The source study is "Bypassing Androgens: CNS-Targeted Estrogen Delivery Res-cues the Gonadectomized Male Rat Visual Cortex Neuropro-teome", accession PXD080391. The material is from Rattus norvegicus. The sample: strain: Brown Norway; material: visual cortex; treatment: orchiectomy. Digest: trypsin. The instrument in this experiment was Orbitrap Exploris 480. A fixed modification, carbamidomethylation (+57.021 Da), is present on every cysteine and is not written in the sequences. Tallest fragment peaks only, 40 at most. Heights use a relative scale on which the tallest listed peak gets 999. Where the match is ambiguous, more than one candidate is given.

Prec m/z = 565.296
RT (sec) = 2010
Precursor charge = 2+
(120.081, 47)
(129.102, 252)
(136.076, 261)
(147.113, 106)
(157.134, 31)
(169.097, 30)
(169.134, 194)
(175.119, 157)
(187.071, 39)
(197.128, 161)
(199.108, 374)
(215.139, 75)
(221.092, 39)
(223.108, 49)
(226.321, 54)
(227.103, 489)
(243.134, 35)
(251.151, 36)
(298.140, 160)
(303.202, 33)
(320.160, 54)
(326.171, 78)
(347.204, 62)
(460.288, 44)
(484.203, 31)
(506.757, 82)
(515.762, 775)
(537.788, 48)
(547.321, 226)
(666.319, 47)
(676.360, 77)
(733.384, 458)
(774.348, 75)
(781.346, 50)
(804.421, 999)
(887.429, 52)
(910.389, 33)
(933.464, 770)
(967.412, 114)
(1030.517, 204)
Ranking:
* VPEAGESLATR | 99%
Elemental formula: C47H80N14O18 | Calculated mass: 1128.5775 Da | Bond coverage: 9 of 10 | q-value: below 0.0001 | Precursor neutral mass: 1128.577 Da | Residues the ladder does not order: A9-T10
Ions assigned:
175.12  y1
347.20  y3
460.29  y4
547.32  y5
676.36  y6
733.38  y7
804.42  y8
933.46  y9
1030.52  y10
515.76  y10++
197.13  b2
326.17  b3
506.76  y10-H2O++
169.13  a2
187.07  int(GE)
199.11  int(PE-CO)
227.10  int(PE)
298.14  int(PEA)
484.20  int(PEAGE)